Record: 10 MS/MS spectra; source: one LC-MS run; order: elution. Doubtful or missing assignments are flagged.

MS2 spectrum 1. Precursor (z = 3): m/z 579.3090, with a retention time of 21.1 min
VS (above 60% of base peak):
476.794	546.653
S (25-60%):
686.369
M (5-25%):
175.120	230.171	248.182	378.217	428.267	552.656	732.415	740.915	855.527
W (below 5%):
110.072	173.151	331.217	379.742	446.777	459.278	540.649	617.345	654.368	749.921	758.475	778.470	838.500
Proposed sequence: (+229.16)-TQSAS(+79.97)PPPK(+229.16)ER
Reliability: 95%
Not ruled out: nothing close
Theoretical neutral mass: 1734.9071 Da; Share of listed intensity explained: 79%; Precursor neutral mass: 1734.905 Da; Stretches of unproven order: S3-A4, P8-E10
Fragment ions: y(1) = 175.120, y(4) = 758.475, y(4)^2+ = 379.742, y(5) = 855.527, y(5)^2+ = 428.267, y(6)^2+ = 476.794, b(1) = 331.217, b(2) = 459.278, b(4) = 617.345, y(5)-17 = 838.500, y(10)-98^2+ = 654.368, b(5)-98 = 686.369, b(10)-98^2+ = 732.415, parent-98^3+ = 546.653, internal-PPPK(+229.16)E = 778.470, cleaved tag = 230.171

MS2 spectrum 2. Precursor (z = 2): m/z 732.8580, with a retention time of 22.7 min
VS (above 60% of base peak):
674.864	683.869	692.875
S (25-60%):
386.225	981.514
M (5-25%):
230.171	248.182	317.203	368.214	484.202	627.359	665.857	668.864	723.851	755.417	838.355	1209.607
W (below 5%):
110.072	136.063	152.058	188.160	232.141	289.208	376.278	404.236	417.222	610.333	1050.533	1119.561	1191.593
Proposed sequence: (+229.16)-SS(+79.97)PEQPIGQGR
Reliability: 99%
Not ruled out: nothing close
Theoretical neutral mass: 1463.6973 Da; Share of listed intensity explained: 52%; Precursor neutral mass: 1463.701 Da; Stretches of unproven order: P3-E4, P6-I7, G8-Q9, G10-R11
Fragment ions: y(2) = 232.141, y(4) = 417.222, y(6) = 627.359, y(7) = 755.417, y(9) = 981.514, b(1) = 317.203, b(2) = 484.202, b(5) = 838.355, y(6)-17 = 610.333, y(10)-98 = 1050.533, b(2)-98 = 386.225, a(1) = 289.208, parent-98^2+ = 683.869, parent-18^2+ = 723.851, cleaved tag = 230.171

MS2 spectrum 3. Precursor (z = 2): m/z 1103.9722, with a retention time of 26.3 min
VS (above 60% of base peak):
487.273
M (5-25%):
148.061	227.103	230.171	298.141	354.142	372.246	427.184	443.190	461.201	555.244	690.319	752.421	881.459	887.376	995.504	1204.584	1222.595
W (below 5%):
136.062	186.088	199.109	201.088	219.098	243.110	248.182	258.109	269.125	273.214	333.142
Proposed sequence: (+229.16)-AADPPAENSS(+79.97)APEAEQGGAE
Reliability: 55%
Not ruled out: (+229.16)-AADPPAENS(+79.97)SAPEAEQGGAE (confidence 45%)
Localization is not certain.
Precursor neutral mass: 2205.930 Da
Fragment ions, taking the likeliest candidate: y(1) = 148.061, y(2) = 219.098, y(4) = 333.142, y(5) = 461.201, y(9) = 887.376, b(2) = 372.246, b(3) = 487.273, b(6) = 752.421, b(7) = 881.459, b(8) = 995.504, y(2)-18 = 201.088, y(3)-18 = 258.109, y(5)-18 = 443.190, b(11)-98 = 1222.595, a(1) = 273.214, internal-QG = 186.088, internal-PE-28 = 199.109, internal-PE = 227.103, internal-QGG = 243.110, internal-PAE = 298.141, internal-PEAE = 427.184, internal-PEAEQ = 555.244, cleaved tag = 230.171

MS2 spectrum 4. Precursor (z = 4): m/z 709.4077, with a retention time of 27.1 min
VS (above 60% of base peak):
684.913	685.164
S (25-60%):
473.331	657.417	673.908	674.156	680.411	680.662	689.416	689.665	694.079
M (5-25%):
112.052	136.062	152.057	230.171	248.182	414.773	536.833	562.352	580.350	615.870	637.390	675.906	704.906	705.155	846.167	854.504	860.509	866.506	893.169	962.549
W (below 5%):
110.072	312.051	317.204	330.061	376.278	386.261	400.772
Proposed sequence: (+229.16)-SGPK(+229.16)PFSAPK(+229.16)PQTS(+79.97)PSPK(+229.16)
Reliability: 85%
Not ruled out: (+229.16)-SGPK(+229.16)PFSAPK(+229.16)PQT(+79.97)SPSPK(+229.16) (confidence 10%)
Localization is not certain.
Theoretical neutral mass: 2833.5915 Da; Share of listed intensity explained: 46%; Precursor neutral mass: 2833.602 Da; Stretches of unproven order: G2-K4, P5-F6, P9-K10, P11-Q12, T13-S14, P15-S16
Fragment ions, taking the likeliest candidate: y(1) = 376.278, y(2) = 473.331, y(4) = 657.417, b(1) = 317.204, b(4)^2+ = 414.773, b(6)^2+ = 536.833, b(7)^2+ = 580.350, b(8)^2+ = 615.870, b(10)^3+ = 562.352, b(12)^3+ = 637.390, parent-98^4+ = 684.913, parent-18^4+ = 704.906, parent-17^4+ = 705.155, cleaved tag = 230.171, parent-98^4+ isotope = 685.164

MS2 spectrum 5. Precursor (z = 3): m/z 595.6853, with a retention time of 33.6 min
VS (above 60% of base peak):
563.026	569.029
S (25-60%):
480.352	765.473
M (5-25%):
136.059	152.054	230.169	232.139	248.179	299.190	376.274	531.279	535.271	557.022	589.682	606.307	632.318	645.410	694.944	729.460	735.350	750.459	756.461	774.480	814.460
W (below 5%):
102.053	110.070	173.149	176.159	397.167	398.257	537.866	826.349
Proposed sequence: (+229.16)-S(+79.97)VSQDLIK(+229.16)K(+229.16)
Reliability: 98%
Not ruled out: nothing close
Theoretical neutral mass: 1784.0417 Da; Share of listed intensity explained: 41%; Precursor neutral mass: 1784.034 Da; Stretches of unproven order: S3-Q4, L6-K8
Fragment ions: y(1) = 376.274, y(4)^2+ = 480.352, y(5)^2+ = 537.866, y(7)^2+ = 645.410, y(8)^2+ = 694.944, b(1) = 397.167, b(5) = 826.349, b(2)-98 = 398.257, parent-98^3+ = 563.026, parent-18^3+ = 589.682, cleaved tag = 230.169

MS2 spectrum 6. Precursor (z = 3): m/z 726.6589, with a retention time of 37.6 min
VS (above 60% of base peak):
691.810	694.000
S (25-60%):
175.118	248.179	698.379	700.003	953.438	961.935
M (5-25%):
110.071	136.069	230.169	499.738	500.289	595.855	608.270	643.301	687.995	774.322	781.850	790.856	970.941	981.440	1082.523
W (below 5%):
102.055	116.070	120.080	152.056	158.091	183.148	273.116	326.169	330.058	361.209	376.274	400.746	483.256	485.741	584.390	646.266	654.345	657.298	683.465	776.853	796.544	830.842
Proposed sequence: (+229.16)-MSC(+57.02)FSRPSMS(+79.97)PTPLDR
Reliability: 90%
Not ruled out: nothing close
Theoretical neutral mass: 2176.9672 Da; Share of listed intensity explained: 59%; Precursor neutral mass: 2176.955 Da; Stretches of unproven order: S2-C3, F4-R6, P7-M9, P11-D15
Fragment ions: y(1) = 175.118, y(6) = 698.379, b(1) = 361.209, b(3) = 608.270, b(6)^2+ = 499.738, b(9)^2+ = 657.298, y(1)-17 = 158.091, y(2)-17 = 273.116, y(4)-17 = 483.256, y(10)-98 = 1082.523, y(13)-18^2+ = 776.853, b(6)-17 = 981.440, b(10)-98^2+ = 691.810, b(12)-98^2+ = 790.856, b(12)-18^2+ = 830.842, b(15)-98^2+ = 953.438, parent-98^3+ = 694.000, internal-PLD = 326.169, F immonium = 120.080, cleaved tag = 230.169

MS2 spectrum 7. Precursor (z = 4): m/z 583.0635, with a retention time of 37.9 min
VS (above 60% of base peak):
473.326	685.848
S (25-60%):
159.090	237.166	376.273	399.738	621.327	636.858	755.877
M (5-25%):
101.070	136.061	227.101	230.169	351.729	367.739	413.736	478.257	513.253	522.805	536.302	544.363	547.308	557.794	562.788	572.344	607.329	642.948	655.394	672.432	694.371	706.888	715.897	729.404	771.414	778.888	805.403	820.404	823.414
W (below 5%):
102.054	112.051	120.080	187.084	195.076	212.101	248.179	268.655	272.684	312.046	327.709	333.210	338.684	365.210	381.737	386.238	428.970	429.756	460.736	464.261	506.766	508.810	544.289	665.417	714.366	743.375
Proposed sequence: (+229.16)-K(+229.16)DS(+79.97)SSVVEWTQAPK(+229.16)
Reliability: 80%
Not ruled out: (+229.16)-K(+229.16)DSS(+79.97)SVVEWTQAPK(+229.16) (confidence 15%)
Localization is not certain.
Precursor neutral mass: 2328.225 Da
Fragment ions, taking the likeliest candidate: y(1) = 376.273, y(2) = 473.326, y(2)^2+ = 237.166, y(3) = 544.363, y(3)^2+ = 272.684, b(2)^2+ = 351.729, b(7)^2+ = 621.327, b(8)^2+ = 685.848, b(9)^2+ = 778.888, y(4)-17 = 655.394, b(3)-98^2+ = 386.238, b(4)-98^2+ = 429.756, b(5)-18^2+ = 513.253, b(6)-98^2+ = 522.805, b(6)-18^2+ = 562.788, b(7)-98^2+ = 572.344, b(8)-98^2+ = 636.858, b(10)-18^2+ = 820.404, Q immonium = 101.070, E immonium = 102.054, W immonium = 159.090, cleaved tag = 230.169

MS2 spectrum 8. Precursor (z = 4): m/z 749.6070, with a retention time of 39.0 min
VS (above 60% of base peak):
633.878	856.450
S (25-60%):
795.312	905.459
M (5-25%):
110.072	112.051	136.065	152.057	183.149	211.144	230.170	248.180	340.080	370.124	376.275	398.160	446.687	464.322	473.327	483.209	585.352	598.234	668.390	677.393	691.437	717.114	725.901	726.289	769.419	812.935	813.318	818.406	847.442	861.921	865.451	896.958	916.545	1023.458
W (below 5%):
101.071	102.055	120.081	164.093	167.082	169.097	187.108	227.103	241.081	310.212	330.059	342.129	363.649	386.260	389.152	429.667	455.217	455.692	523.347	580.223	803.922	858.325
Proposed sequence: (+42.01)-M(+15.99)EDLDQSPLVSSSDS(+79.97)PPRPQPAFK(+229.16)
Reliability: 85%
Not ruled out: nothing close
Theoretical neutral mass: 2994.3885 Da; Share of listed intensity explained: 60%; Precursor neutral mass: 2994.399 Da; Stretches of unproven order: M1-S11, S13-S15, P17-R18, P19-Q20, P21-A22
Fragment ions: y(1) = 376.275, y(2) = 523.347, y(4) = 691.437, y(6) = 916.545, y(8)^2+ = 585.352, y(9)^2+ = 633.878, y(12)^2+ = 818.406, y(13)^2+ = 861.921, y(10)-98^2+ = 668.390, y(11)-98^2+ = 725.901, y(12)-98^2+ = 769.419, y(13)-98^2+ = 812.935, y(14)-98^2+ = 856.450, b(3)-64 = 370.124, b(4)-64 = 483.209, b(5)-64 = 598.234, b(6)-64 = 726.289, b(9)-64 = 1023.458, internal-PA = 169.097, internal-PL-28 = 183.149, internal-VS = 187.108, internal-PL = 211.144, internal-PLV = 310.212, Q immonium = 101.071, E immonium = 102.055, F immonium = 120.081, cleaved tag = 230.170

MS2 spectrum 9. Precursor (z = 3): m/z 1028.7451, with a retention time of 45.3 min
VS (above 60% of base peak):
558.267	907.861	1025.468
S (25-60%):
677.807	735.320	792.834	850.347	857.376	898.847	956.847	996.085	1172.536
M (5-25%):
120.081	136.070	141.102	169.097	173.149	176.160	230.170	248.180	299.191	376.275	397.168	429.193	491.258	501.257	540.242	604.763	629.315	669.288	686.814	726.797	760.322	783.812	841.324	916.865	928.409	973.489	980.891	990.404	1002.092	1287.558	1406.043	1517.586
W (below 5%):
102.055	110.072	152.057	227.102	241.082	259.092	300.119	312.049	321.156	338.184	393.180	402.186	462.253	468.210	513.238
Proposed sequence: (+229.16)-S(+79.97)YSRFEEEDDDDDFPAPSDGYYR
Reliability: 98%
Not ruled out: nothing close
Theoretical neutral mass: 3083.2185 Da; Share of listed intensity explained: 73%; Precursor neutral mass: 3083.213 Da; Stretches of unproven order: Y2-R4, F5-E6, S18-D19, G20-Y21, Y22-R23
Fragment ions: y(2) = 338.184, y(4) = 558.267, y(6) = 760.322, y(7) = 857.376, y(7)^2+ = 429.193, y(8) = 928.409, y(9) = 1025.468, y(9)^2+ = 513.238, y(10) = 1172.536, y(11) = 1287.558, b(1) = 397.168, b(4)^2+ = 402.186, b(6)^2+ = 540.242, b(7)^2+ = 604.763, b(8)^2+ = 669.288, b(9)^2+ = 726.797, b(13)^2+ = 956.847, y(2)-17 = 321.156, b(2)-98 = 462.253, b(4)-18^2+ = 393.180, b(6)-98^2+ = 491.258, b(9)-98^2+ = 677.807, b(10)-98^2+ = 735.320, b(11)-98^2+ = 792.834, b(12)-98^2+ = 850.347, b(13)-98^2+ = 907.861, parent-98^3+ = 996.085, internal-PA-28 = 141.102, internal-PA = 169.097, internal-EE-18 = 241.082, internal-EE = 259.092, internal-PSD = 300.119, internal-PAPSD = 468.210, E immonium = 102.055, F immonium = 120.081, cleaved tag = 230.170

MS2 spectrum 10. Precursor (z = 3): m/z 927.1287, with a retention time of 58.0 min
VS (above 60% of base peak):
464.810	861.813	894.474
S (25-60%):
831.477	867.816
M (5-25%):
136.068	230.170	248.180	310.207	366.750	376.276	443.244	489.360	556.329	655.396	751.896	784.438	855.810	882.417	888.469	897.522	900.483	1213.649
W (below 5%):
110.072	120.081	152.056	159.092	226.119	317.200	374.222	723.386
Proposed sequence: (+229.16)-SGS(+79.97)IVELIAGGGSSC(+57.02)S(+79.97)PVLSRK(+229.16)
Reliability: 75%
Not ruled out: (+229.16)-SGS(+79.97)IVELIAGGGS(+79.97)SC(+57.02)SPVLSRK(+229.16) (confidence 10%); (+229.16)-SGS(+79.97)IVELIAGGGSS(+79.97)C(+57.02)SPVLSRK(+229.16) (confidence 10%)
Localization is not certain.
Precursor neutral mass: 2778.364 Da
Fragment ions, taking the likeliest candidate: y(1) = 376.276, y(3)^2+ = 310.207, y(4)^2+ = 366.750, y(6)^2+ = 464.810, b(1) = 317.200, b(2) = 374.222, b(6) = 882.417, y(12)-98^2+ = 723.386, y(13)-98^2+ = 751.896, b(3)-98 = 443.244, b(4)-98 = 556.329, b(5)-98 = 655.396, b(6)-98 = 784.438, b(7)-98 = 897.522, parent-98^3+ = 894.474, cleaved tag = 230.170

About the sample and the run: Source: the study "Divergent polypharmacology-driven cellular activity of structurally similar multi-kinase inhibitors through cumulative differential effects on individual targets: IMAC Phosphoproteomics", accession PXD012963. Derived from Homo sapiens. Sample details: strain: NCI-H1155; material: cells; health: lung cancer cell line; dose: 1 µM; time: 3 h; extract: IMAC phosphopeptide enrichment; tmt channels: DMSO vehicle, foretinib, cabozantinib (duplicates each). Cleavage enzyme: trypsin. The mass spectrometer used for acquisition was Q Exactive.